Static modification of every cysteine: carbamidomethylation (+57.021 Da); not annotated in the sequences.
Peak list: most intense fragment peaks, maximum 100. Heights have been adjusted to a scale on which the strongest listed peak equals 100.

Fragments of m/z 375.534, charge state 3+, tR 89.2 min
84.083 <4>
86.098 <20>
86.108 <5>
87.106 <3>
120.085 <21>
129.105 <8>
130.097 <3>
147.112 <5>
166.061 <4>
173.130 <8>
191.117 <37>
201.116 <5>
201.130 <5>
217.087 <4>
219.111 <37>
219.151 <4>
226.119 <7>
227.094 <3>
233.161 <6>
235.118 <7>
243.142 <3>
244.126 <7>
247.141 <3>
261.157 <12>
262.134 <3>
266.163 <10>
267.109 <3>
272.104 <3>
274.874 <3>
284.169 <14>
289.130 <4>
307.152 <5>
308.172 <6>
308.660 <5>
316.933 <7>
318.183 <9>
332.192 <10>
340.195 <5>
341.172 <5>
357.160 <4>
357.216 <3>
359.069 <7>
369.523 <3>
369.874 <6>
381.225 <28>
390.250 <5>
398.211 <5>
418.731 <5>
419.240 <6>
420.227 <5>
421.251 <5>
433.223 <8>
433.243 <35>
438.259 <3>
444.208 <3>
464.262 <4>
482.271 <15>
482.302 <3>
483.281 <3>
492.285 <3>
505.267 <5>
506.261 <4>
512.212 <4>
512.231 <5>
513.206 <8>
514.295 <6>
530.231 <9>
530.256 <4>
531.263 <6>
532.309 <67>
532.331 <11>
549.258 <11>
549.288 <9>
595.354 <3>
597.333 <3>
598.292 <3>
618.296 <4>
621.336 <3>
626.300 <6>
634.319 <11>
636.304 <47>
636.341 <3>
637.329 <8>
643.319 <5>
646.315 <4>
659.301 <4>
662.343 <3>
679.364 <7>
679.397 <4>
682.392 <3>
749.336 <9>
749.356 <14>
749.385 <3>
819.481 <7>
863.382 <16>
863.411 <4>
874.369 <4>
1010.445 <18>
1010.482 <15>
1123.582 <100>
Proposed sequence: CKPGSITPHK
ID confidence: 99%
Other contenders: -
Modifications: only the fixed ones; Intensity explained: 20%; Bonds covered: 8 of 9; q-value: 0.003; Species: Helicobacter pylori; Measured neutral mass: 1123.580 Da; Cleavage: one end was not made by the enzyme; Residues the ladder does not order: C1-K2
Ion assignments: 86.098 -> imm L/I; 147.112 -> y1+; 191.117 -> y3++; 247.141 -> y7+++; 266.163 -> y2-H2O+; 272.104 -> b2-NH3+; 284.169 -> y2+; 289.130 -> b2+; 381.225 -> y3+; 418.731 -> y8++; 464.262 -> y4-H2O+; 482.271 -> y4+; 512.231 -> b5-H2O+; 513.206 -> b5-NH3+; 530.231 -> b5+; 595.354 -> y5+; 626.300 -> b6-NH3+; 643.319 -> b6+; 682.392 -> y6+

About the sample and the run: Sample details: organism: Helicobacter pylori. Digestion of the proteins employed trypsin.